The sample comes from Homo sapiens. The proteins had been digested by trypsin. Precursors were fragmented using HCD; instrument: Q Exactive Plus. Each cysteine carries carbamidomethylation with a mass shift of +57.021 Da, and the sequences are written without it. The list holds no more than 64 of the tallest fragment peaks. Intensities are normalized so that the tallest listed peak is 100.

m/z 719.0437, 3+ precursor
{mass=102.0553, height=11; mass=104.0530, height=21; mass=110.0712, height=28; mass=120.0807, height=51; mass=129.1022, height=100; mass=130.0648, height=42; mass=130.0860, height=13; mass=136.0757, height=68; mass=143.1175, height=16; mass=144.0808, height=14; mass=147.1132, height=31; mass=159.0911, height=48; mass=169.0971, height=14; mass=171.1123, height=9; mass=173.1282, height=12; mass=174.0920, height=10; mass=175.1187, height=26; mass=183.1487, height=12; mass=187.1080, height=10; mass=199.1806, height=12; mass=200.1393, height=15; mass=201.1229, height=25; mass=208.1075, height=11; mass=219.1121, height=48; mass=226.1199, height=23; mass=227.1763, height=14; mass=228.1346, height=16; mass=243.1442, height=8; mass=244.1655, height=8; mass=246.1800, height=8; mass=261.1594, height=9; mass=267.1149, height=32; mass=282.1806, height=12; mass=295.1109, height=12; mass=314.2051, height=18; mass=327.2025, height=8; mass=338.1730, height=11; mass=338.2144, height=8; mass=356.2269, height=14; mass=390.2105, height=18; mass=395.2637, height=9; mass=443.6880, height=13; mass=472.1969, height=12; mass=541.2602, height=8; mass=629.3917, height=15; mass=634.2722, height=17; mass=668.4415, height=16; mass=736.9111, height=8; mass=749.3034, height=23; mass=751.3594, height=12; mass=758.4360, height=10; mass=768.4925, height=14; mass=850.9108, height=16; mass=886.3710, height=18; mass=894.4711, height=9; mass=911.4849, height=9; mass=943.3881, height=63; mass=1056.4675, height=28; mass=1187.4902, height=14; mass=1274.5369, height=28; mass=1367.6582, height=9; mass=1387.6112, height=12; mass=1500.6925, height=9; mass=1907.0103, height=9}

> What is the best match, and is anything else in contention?
KNIVSLLLSMLGHDEDNTR [very strong]

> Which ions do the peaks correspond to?
943.3881: y8 | 1056.4675: y9 | 1274.5369: y11 | 110.0712: imm. H | 175.1187: y1 | 749.3034: y6 | 226.1199: b2-NH3 | 104.0530: imm. M | 886.3710: y7 | 314.2051: internal SLL | 390.2105: y3 | 634.2722: y5 | 850.9108: y15^2 | 768.4925: b7 | 1187.4902: y10 | 356.2269: b3 | 443.6880: y7^2 | 1387.6112: y12 | 472.1969: y8^2 | 102.0553: imm. E | 1500.6925: y13 | 327.2025: internal NIV | 338.2144: b3-H2O | 243.1442: b2

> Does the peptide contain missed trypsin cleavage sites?
After K1; 1 in total.

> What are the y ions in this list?
y1, y3, y5, y6, y7, y8, y9, y10, y11, y12, y13 and y15.